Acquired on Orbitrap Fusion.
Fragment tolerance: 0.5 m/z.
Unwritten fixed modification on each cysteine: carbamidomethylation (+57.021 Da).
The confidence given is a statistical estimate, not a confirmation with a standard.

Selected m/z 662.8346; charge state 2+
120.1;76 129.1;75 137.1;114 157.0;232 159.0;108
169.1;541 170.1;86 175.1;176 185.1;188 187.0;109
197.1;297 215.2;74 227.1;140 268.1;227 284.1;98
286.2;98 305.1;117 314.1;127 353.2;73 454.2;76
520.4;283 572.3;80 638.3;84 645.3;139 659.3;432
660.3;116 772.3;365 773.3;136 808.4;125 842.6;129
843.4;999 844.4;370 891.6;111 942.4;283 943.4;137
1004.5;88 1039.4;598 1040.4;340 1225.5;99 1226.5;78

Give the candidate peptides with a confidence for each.
VGEPVALSEEER(+10)
Assignment confidence: very strong, 99%

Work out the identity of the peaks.
129.1 is a2 | 157.0 is b2 | 185.1 is y1 | 268.1 is b3-H2O | 286.2 is b3 | 314.1 is y2 | 454.2 is a5 | 520.4 is y9^2 | 572.3 is y4 | 638.3 is a7 | 659.3 is y5 | 660.3 is y5+i | 772.3 is y6 | 773.3 is y6+i | 843.4 is y7 | 844.4 is y7+i | 942.4 is y8 | 943.4 is y8+i | 1039.4 is y9 | 1040.4 is y9+i | 1225.5 is y11 | 1226.5 is y11+i

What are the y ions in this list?
y1, y2, y4, y5, y6, y7, y8, y9 and y11.